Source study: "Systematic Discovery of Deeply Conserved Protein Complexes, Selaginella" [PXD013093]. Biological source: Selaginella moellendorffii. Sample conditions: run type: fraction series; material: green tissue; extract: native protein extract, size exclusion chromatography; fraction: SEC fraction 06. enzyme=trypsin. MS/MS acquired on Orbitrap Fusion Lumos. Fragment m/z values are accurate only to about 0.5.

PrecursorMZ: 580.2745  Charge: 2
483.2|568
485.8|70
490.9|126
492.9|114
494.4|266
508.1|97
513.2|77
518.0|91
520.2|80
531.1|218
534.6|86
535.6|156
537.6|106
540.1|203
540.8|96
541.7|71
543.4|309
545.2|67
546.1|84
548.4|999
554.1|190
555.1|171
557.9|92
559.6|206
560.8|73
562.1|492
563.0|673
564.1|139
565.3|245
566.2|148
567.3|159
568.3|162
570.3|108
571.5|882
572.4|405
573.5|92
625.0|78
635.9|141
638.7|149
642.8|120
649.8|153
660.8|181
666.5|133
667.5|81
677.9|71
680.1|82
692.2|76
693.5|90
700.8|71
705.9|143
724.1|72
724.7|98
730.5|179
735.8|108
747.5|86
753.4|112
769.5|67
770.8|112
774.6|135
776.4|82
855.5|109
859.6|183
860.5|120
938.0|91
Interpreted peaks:
y4 494.4
b5 567.3
precursor-18(2+) 571.5
b6 666.5
y6 730.5
b7 753.4
y7 859.6
y7 iso1 860.5
Leading candidate: GNEEHVSM[Oxidation]IK [95%]
Chemical formula: C47H78N14O18S
Monoisotopic mass: 1158.5339 Da
Error: +0.5 ppm
From protein: 14-3-3 domain-containing protein (SELMODRAFT_229825, D8QPI4)
Location: 79-88
Protein's organism: Selaginella moellendorffii
Order taken from the database: G1-E3, M8-K10